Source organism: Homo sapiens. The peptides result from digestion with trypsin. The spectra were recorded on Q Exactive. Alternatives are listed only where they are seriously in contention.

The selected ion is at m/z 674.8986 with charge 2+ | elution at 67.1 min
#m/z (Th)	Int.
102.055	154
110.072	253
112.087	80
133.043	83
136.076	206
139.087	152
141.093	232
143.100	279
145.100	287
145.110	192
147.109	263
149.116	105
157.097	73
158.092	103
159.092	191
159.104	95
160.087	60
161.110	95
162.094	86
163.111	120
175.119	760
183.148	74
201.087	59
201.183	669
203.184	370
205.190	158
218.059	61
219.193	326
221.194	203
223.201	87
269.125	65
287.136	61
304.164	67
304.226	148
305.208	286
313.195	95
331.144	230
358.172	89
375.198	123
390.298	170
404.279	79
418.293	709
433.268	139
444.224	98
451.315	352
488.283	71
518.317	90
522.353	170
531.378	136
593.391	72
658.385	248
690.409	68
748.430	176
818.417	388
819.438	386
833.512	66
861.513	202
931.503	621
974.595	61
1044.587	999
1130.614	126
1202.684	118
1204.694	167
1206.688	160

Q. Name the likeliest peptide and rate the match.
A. [+304.2054]-LLC[+57.0215]GLLAER
Confidence in the match: confident

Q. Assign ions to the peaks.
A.
- 175.119: y1
- 304.164: y2
- 375.198: y3
- 488.283: y4
- 658.385: y6
- 818.417: y7
- 931.503: y8
- 418.293: b1
- 531.378: b2
- 748.430: b4
- 861.513: b5
- 974.595: b6
- 158.092: y1-NH3
- 287.136: y2-NH3
- 358.172: y3-NH3
- 390.298: a1
- 331.144: internal LC[+57.0215]G
- 444.224: internal LC[+57.0215]GL
- 102.055: Imm-E
- 112.087: Imm-R-NH3
- 133.043: Imm-C(cam)

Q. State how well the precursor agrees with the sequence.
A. Since the calculated m/z is 674.8998, the error works out to -1.8 ppm.

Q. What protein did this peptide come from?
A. Macrophage migration inhibitory factor (MIF, P14174), residues 79 to 87.

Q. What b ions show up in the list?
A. b1, b2, b4, b5 and b6.